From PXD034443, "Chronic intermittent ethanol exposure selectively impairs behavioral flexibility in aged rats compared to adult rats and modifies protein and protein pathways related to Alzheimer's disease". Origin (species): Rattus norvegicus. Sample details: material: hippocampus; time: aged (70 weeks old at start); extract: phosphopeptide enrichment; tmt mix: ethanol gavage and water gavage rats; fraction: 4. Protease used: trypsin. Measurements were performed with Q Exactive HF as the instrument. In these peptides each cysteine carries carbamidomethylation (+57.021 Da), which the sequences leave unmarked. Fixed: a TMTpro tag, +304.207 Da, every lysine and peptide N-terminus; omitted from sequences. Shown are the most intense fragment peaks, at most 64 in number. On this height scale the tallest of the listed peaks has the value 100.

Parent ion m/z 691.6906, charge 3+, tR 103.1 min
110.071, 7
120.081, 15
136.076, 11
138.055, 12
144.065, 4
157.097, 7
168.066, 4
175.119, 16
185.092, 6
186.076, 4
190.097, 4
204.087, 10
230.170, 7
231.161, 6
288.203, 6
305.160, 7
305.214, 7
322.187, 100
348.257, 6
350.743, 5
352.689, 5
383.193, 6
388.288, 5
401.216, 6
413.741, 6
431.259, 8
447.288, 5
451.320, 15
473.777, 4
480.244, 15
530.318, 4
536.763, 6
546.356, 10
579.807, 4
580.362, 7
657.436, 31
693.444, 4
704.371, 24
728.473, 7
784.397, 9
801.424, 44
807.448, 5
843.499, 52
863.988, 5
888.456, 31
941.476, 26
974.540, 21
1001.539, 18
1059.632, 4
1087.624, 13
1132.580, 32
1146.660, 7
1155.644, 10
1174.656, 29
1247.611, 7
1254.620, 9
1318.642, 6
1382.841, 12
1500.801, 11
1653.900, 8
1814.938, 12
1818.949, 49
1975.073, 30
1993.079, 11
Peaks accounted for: 175.119: y1 +R, 322.187: y2 +F, 704.371: y6, 352.689: y6++, 801.424: y7 +P, 401.216: y7++, 888.456: y8 +S, 1001.539: y9 +I, 1132.580: y10 +M, 1247.611: y11 +D, 1318.642: y12 +A, 231.161: b1++ +R, 941.476: b5, 536.763: b6++ +M, 305.160: y2-NH3, 784.397: y7-NH3, 657.436: b3-H3PO4, 728.473: b4-H3PO4, 843.499: b5-H3PO4, 974.540: b6-H3PO4, 1087.624: b7-H3PO4, 1174.656: b8-H3PO4, 1254.620: b8-H2O, 1653.900: b13-H3PO4, 157.097: int(SP-CO), 185.092: int(SP), 383.193: int(PLGD), 480.244: int(PPLGD), 120.081: immonium F, 305.214: tag ion
Plausible peptides:
  RLT(+79.97)ADMISPPLGDFR [confident]
Modifications: phosphorylation on T3; Theoretical neutral mass: 2072.0451 Da; Cleavages seen: 10 of 14; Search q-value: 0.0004; Taxon: Rattus norvegicus; Neutral mass: 2072.050 Da